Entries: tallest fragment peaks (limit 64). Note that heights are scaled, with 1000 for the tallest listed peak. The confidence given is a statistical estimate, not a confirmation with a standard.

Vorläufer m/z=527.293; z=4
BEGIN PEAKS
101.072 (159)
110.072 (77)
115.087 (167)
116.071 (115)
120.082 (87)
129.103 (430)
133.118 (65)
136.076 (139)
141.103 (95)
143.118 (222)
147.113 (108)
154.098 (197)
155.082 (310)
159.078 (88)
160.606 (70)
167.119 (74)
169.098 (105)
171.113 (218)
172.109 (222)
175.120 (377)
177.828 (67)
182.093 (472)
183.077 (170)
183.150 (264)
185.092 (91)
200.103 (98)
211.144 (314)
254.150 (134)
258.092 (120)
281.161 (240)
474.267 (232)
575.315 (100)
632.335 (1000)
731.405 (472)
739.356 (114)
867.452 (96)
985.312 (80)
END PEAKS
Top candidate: QAVPC(+57.02)LRPDKPLVGTGIER (90%)
Mods: carbamidomethylation on C5
Calculated mass: 2105.1415 Da
Matched intensity: 66%
Cleavages seen: 6 of 18
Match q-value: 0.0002
From protein: DNA-directed RNA polymerase subunit beta (rpoB, Q0K606)
Position in protein: 694-712
Neutral mass: 2105.143 Da
Residues whose order the peaks leave open: Q1-A2, V3-L12, G16-E18
Assigned peaks: 101.07: a1; 143.12: AV-CO internal; 159.08: GT internal; 171.11: AV internal; 172.11: a2; 175.12: y1; 182.09: b2-H2O; 183.08: b2-NH3; 183.15: PL-CO internal; 200.10: b2; 211.14: PL internal; 258.09: PC(+57.02) internal; 281.16: b3-H2O; 474.27: y4; 575.32: y5; 632.34: y6; 731.41: y7; 739.36: PC(+57.02)LRPD internal

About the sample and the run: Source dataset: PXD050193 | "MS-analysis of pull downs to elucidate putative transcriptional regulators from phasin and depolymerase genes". Sample origin: Cupriavidus necator H16. Proteins were proteolysed with trypsin. Analysis was carried out on Q Exactive HF. Fragments with a clear isotope pattern were recalculated as singly charged ions.